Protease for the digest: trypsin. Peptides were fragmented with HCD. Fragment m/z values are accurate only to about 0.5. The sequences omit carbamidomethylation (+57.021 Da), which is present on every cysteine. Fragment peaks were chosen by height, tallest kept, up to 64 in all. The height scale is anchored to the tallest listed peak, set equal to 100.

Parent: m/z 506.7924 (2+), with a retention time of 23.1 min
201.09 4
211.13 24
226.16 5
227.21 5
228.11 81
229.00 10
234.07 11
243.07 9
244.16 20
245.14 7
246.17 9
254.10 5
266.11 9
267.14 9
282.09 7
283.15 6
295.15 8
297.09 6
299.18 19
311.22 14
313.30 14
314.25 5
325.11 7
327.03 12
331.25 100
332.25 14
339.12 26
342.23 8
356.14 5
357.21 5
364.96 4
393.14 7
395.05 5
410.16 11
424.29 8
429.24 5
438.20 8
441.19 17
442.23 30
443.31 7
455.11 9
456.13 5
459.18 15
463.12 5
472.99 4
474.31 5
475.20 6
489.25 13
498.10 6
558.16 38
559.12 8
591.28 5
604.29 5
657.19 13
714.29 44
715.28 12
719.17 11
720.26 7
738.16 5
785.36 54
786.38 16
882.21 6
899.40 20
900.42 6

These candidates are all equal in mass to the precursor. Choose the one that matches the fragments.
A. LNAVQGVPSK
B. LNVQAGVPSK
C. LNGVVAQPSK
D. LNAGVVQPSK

The answer is D, LNAGVVQPSK. In terms of matched b and y ions, the counts are 9 for A, 10 for B, 9 for C and 13 for D.

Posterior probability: 0.99
Matched peaks: b2-NH3 (211.13); b2 (228.11); y2 (234.07); b3-NH3 (282.09); b3 (299.18); y3 (331.25); b4-NH3 (339.12); b4 (356.14); y8²⁺ (393.14); b5-NH3 (438.20); y4-H2O or y9-H2O²⁺ (441.19); b5 (455.11); y4 (459.18); y5 (558.16); y5 13C (559.12); y6 (657.19); y7 (714.29); y7 13C (715.28); y8 (785.36); y8 13C (786.38); y9 (899.40); y9 13C (900.42)